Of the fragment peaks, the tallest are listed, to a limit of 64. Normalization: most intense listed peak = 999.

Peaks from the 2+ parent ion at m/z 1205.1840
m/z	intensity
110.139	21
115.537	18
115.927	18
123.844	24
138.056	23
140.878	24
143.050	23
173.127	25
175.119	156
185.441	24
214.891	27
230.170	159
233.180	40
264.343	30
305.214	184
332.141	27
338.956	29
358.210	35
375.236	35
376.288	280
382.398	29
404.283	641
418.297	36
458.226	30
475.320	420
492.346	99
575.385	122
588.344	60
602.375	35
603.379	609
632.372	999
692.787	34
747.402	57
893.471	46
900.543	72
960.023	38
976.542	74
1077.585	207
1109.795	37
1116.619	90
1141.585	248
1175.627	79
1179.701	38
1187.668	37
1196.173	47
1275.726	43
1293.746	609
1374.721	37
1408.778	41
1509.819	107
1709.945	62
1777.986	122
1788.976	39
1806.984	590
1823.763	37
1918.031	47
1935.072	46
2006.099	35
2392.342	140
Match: [+304.2071]-VAQPSITDNK[+304.2071]DGTVTVR
Estimated probability: 0.99
Could also be: none
Molecular formula: C91[13C]14H179N25[15N]4O34 | Precursor mass error: +0.6 ppm | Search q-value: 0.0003 | From protein: Filamin-A (Flna, Q8BTM8) | Protein positions: 1815-1831
Ions assigned: y1 (175.119) | tag ion (305.214) | y3-NH3 (358.210) | y3 (375.236) | a1 (376.288) | b1 (404.283) | b2 (475.320) | a3 (575.385) | b3 (603.379) | y6 (632.372) | y7 (747.402) | b6 (900.543) | b13-NH3²⁺ (960.023) | b8 (1116.619) | y8 (1179.701) | p-H2O²⁺ (1196.173) | y9-H2O (1275.726) | y9 (1293.746) | y10 (1408.778) | y11 (1509.819) | y13 (1709.945) | b11 (1777.986) | y14-H2O (1788.976) | y14 (1806.984) | b13-H2O (1918.031) | y15 (1935.072) | y16 (2006.099)

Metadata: Species sampled: Mus musculus. Recorded for this sample: strain: C57BL/6J; genotype: wild type; mixed in run: ages 6, 15, 24 and 30 months. For digestion, trypsin was used. The instrument in this experiment was Orbitrap Fusion Lumos.